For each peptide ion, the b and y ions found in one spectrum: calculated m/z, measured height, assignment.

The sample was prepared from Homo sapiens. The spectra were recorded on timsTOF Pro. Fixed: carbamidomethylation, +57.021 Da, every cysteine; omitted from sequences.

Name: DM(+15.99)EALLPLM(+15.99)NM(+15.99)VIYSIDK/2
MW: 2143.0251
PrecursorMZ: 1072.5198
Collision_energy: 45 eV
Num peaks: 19
262.140 269 y(2)
263.070 450 b(2)
392.112 554 b(3)
462.256 399 y(4)
463.149 864 b(4)
576.233 828 b(5)
625.319 269 y(5)
689.317 999 b(6)
738.403 114 y(6)
786.370 150 b(7)
899.454 435 b(8)
984.507 202 y(8)
1046.490 52 b(9)
1098.550 181 y(9)
1245.585 124 y(10)
1307.568 331 b(11)
1455.722 72 y(12)
1568.806 52 y(13)
1681.890 52 y(14)

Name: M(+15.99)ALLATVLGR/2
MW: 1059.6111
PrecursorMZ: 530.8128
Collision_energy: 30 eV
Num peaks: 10
219.080 102 b(2)
332.164 617 b(3)
345.224 269 y(3)
444.293 76 y(4)
445.248 178 b(4)
545.341 999 y(5)
616.378 810 y(6)
729.462 885 y(7)
842.546 363 y(8)
913.583 197 y(9)

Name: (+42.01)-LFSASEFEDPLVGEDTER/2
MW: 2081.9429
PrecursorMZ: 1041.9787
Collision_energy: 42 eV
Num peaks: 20
303.170 931 b(2)
390.202 589 b(3)
405.209 546 y(3)
461.239 359 b(4)
520.236 410 y(4)
548.271 376 b(5)
649.279 401 y(5)
677.314 999 b(6)
706.300 931 y(6)
805.369 615 y(7)
824.383 512 b(7)
918.453 606 y(8)
953.425 461 b(8)
1015.505 589 y(9)
1068.452 521 b(9)
1130.532 452 y(10)
1259.575 239 y(11)
1278.589 111 b(11)
1535.686 213 y(13)
1563.721 341 b(14)

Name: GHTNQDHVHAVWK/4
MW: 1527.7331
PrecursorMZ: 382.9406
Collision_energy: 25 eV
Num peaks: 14
296.135 472 b(3)
327.136 433 b(6)++
333.192 393 y(2)
395.665 763 b(7)++
410.178 999 b(4)
432.261 464 y(3)
503.298 79 y(4)
513.729 448 b(9)++
538.237 322 b(5)
640.357 456 y(5)
653.264 684 b(6)
736.363 322 y(12)++
739.425 606 y(6)
790.323 252 b(7)

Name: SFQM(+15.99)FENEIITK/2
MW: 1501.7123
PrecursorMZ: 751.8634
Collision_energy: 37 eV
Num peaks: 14
235.108 608 b(2)
248.160 793 y(2)
361.245 268 y(3)
363.166 669 b(3)
474.329 937 y(4)
510.202 927 b(4)
603.371 700 y(5)
657.270 566 b(5)
717.414 927 y(6)
846.457 628 y(7)
900.356 237 b(7)
993.525 906 y(8)
1029.398 484 b(8)
1140.561 999 y(9)